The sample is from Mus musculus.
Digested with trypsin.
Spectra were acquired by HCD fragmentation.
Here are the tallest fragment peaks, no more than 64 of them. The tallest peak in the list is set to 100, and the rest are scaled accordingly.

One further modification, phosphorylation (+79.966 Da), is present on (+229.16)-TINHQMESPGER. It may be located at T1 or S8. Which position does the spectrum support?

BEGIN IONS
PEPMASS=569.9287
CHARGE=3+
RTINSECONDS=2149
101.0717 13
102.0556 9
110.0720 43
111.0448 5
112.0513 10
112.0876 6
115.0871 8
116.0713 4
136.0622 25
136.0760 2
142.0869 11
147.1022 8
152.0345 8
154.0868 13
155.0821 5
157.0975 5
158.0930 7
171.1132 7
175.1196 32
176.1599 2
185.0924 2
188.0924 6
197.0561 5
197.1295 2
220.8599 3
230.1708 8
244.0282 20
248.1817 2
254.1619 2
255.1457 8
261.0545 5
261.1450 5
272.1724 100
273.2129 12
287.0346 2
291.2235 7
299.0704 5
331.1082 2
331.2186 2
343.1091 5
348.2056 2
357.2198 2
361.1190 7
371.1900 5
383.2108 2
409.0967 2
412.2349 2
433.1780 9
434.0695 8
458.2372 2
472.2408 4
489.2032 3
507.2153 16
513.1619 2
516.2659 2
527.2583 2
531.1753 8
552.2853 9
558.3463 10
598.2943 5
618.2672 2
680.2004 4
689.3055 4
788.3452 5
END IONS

What is seen for b1 at 331.2186, b5++ at 412.2349 and b3 at 558.3463 fits S8 and does not fit T1. Localized to S8: (+229.16)-TINHQMES(+79.97)PGER.

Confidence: near certain, 99%
Identified fragments:
175.1196 y1
458.2372 y4
331.2186 b1
558.3463 b3
348.2056 b4++
412.2349 b5++
158.0930 y1-NH3
527.2583 y5-H3PO4
101.0717 Q immonium
102.0556 E immonium
110.0720 H immonium
112.0876 R-NH3 immonium
230.1708 cleaved tag